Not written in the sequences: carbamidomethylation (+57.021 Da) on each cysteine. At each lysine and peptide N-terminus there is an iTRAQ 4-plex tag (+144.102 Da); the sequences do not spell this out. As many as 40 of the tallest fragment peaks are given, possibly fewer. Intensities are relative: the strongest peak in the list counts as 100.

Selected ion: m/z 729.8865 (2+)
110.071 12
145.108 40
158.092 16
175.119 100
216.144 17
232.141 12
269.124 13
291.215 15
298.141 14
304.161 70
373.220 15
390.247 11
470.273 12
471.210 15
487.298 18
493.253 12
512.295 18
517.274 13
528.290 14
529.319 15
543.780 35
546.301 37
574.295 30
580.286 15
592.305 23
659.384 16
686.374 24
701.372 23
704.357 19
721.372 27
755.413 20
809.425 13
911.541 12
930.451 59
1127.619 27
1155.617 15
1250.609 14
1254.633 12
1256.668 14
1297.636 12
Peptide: IDRPEAISEER
Probability correct: 0.99
Modifications: only the fixed ones
Intensity explained: 57%
Bonds covered: 6 of 10
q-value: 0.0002
Source protein: Small COPII coat GTPase SAR1B (Sar1b, Q9CQC9)
Protein positions: 136-146
Species: Mus musculus
Neutral mass: 1457.758 Da
Matched peaks:
| m/z | ion |
|---|---|
| 145.11 | whole tag |
| 158.09 | y1-NH3 |
| 175.12 | y1 |
| 298.14 | int PEA |
| 304.16 | y2 |
| 373.22 | b2 |
| 470.27 | b7++ |
| 512.30 | b3-NH3 |
| 529.32 | b3 |
| 543.78 | y9++ |
| 704.36 | y6 |
| 721.37 | precursor-NH3++ |
| 755.41 | b5 |
| 809.43 | b6-NH3 |
| 930.45 | y8 |
| 1127.62 | a9 |
| 1155.62 | b9 |

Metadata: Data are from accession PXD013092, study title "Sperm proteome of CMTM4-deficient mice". This sample is of Mus musculus origin. Digestion enzyme: trypsin. Data acquired on Q Exactive.